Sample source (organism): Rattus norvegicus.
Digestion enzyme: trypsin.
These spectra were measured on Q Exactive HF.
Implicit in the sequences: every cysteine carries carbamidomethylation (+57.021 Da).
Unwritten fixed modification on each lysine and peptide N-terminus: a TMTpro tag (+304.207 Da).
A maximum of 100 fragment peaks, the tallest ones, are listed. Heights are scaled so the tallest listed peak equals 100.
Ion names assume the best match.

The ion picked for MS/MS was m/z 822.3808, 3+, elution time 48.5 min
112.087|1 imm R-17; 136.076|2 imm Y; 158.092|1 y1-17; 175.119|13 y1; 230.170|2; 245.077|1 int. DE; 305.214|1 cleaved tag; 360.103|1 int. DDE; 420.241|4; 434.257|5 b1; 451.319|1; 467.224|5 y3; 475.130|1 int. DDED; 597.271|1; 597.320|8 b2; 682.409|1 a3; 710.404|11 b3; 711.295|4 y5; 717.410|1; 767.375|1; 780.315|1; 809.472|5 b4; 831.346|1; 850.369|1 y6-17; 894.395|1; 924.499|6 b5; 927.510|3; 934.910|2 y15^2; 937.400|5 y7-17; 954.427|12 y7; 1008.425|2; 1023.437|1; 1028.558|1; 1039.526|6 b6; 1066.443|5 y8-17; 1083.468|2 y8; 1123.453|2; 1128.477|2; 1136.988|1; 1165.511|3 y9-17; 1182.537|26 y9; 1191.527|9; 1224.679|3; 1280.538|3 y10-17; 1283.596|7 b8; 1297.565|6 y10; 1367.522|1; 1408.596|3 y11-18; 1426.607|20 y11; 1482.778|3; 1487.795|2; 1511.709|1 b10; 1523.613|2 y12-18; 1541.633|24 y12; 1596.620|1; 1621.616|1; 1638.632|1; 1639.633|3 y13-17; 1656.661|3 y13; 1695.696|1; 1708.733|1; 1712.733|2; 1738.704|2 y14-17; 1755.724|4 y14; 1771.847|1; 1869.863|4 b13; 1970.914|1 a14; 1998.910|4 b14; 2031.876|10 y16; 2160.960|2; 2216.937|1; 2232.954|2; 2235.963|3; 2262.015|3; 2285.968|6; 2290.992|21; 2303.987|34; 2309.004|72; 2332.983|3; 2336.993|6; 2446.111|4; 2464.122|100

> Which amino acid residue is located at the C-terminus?
Residue: arginine (R).

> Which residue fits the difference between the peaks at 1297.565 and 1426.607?
A residue mass of 129.043, that of glutamate (E), matches the observed gap of 129.042.

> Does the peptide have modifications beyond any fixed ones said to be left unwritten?
No modification to report.

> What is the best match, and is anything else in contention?
EYIVDDEDVESRDEYER (high)

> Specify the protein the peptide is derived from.
Regulating synaptic membrane exocytosis protein 2 (Rims2, Q9JIS1), residues 306 to 322.